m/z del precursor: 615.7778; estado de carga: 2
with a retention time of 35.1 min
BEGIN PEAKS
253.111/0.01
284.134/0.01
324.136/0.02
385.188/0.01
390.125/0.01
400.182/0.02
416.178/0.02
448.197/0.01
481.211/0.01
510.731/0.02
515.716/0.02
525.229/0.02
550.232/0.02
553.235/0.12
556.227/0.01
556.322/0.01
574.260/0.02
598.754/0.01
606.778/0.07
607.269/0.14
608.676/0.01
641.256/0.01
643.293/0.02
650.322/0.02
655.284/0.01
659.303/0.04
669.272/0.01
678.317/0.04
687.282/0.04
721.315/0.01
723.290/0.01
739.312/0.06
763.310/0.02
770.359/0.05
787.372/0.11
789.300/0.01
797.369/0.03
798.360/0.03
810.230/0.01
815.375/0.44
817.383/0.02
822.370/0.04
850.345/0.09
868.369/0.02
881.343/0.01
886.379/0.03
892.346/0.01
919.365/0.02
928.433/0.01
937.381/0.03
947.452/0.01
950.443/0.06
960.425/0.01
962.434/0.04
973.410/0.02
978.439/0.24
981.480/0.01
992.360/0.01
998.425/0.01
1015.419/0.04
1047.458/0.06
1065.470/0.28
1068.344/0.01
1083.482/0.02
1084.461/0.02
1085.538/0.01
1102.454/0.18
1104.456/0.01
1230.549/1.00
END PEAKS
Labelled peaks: 416.178: y3, 481.211: b7-NH3²⁺, 550.232: SEFW internal, 553.235: y4, 607.269: precursor-NH3²⁺, 650.322: a5, 678.317: b5, 739.312: y5, 787.372: a6, 797.369: b6-H2O, 815.375: b6, 868.369: y6-H2O, 886.379: y6, 950.443: a7, 960.425: b7-H2O, 978.439: b7, 1015.419: y7, 1047.458: b8-H2O, 1065.470: b8, 1102.454: y8, 1230.549: precursor
Possible identities: {"KSEFWHYSF": "very high"}
Formula: C61H75N13O15; Calculated monoisotopic mass: 1229.5506 Da; Share of listed intensity explained: 75%; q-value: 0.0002; Taxon: Homo sapiens; Measured neutral mass: 1229.541 Da

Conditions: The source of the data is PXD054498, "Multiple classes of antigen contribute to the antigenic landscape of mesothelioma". The sample originates from Homo sapiens. No enzymatic digestion preceded the measurement of these peptides. The instrument was Bruker Daltonics timsTOF series.